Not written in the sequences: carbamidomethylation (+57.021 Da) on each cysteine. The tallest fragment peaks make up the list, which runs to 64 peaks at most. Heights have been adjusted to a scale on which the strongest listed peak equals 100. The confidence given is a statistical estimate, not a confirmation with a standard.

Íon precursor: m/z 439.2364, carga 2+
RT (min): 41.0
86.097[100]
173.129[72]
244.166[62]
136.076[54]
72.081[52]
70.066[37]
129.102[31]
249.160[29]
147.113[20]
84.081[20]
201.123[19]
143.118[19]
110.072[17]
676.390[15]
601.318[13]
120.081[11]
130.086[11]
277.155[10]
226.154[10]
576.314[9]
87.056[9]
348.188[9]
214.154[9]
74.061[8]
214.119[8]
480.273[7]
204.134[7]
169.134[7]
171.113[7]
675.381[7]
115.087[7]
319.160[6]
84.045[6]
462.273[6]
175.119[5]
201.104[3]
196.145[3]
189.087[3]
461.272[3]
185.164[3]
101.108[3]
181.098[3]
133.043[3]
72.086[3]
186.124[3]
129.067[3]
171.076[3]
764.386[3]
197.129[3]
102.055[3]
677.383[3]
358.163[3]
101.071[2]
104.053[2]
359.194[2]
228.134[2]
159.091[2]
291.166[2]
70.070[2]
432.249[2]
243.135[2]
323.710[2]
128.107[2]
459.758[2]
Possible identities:
#1 LYLEDPK [very likely, 95%]
PTMs: none
Chemical formula: C41H64N8O13
Calculated monoisotopic mass: 876.4593 Da
Mass error: -1.2 ppm
Bond coverage: 5 of 6
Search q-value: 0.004
Protein match: E1 ubiquitin-activating enzyme (DPMN_121144, A0A9D4JP70)
Residues: 657-663
Species: Dreissena polymorpha
Neutral mass: 876.458 Da
Residues whose order the peaks leave open: L3-E4
Fragment assignments: 70.066 = immonium P; 84.045 = immonium E-H2O; 84.081 = immonium K-NH3; 86.097 = immonium L/I; 101.108 = immonium K; 102.055 = immonium E; 129.102 = y1-H2O+; 130.086 = y1-NH3+; 136.076 = immonium Y; 147.113 = y1+; 226.154 = y2-H2O+; 243.135 = internal-LE; 244.166 = y2+; 249.160 = a2+; 277.155 = b2+; 358.163 = internal-LED; 359.194 = y3+; 601.318 = y5+; 764.386 = y6+

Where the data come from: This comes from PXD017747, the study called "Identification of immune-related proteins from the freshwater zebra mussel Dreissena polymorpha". Species of origin: Dreissena polymorpha. Proteins were proteolysed with trypsin. The peptides were measured on Q Exactive HF.